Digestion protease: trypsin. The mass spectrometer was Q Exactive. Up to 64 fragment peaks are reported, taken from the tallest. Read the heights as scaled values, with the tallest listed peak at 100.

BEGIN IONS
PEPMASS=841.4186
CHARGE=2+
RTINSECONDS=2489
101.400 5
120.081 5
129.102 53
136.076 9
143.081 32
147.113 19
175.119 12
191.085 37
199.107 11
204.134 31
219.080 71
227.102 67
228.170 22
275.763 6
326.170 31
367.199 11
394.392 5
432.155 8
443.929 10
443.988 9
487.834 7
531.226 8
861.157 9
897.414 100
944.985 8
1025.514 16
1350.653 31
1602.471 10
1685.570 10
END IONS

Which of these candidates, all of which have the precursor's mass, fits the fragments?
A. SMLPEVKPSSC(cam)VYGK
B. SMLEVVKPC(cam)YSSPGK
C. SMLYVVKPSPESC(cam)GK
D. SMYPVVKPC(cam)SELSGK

Candidate A, SMLPEVKPSSC(cam)VYGK.

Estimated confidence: 99%
Peak labels:
mz,ion
897.414,y(8)
219.080,b(2)
227.102,int. PE
129.102,y(1)-18
191.085,a(2)
326.170,int. PEV
204.134,y(2)
228.170,int. VK
147.113,y(1)
1025.514,y(9)
199.107,int. PE-28
367.199,y(3)
136.076,imm(Y)
432.155,int. PSSC(cam)
531.226,int. PSSC(cam)V